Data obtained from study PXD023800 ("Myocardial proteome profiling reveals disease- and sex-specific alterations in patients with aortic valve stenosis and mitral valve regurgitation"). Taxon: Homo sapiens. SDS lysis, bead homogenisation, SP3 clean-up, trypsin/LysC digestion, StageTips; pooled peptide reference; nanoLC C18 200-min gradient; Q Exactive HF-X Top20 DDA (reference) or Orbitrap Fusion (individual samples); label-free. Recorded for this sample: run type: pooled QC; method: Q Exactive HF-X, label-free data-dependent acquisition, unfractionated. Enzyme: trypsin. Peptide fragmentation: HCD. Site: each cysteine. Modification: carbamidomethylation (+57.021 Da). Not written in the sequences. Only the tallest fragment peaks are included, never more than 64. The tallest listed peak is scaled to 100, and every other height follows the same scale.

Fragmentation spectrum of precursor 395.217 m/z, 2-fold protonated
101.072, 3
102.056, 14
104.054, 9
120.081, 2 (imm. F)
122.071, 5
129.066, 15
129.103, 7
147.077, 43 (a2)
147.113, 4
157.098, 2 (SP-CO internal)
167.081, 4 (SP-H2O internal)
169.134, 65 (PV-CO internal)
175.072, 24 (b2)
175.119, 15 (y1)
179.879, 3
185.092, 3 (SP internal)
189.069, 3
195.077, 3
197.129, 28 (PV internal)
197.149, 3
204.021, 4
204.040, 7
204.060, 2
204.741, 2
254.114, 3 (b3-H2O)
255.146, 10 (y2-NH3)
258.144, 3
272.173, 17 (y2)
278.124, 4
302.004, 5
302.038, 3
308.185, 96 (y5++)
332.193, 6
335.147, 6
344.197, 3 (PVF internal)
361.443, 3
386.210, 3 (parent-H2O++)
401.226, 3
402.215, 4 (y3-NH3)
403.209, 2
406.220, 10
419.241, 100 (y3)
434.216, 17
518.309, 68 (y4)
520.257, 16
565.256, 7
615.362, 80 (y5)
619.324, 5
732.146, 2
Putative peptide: SSPVFPR
Estimated confidence: 99%
Modified residues: none
Monoisotopic mass: 788.4181 Da
From protein: Desmin (DES, P17661)
Position in protein: 31-37
Taxon: Homo sapiens
Peptide ends: one end was not made by the enzyme
Order not shown by the fragments: none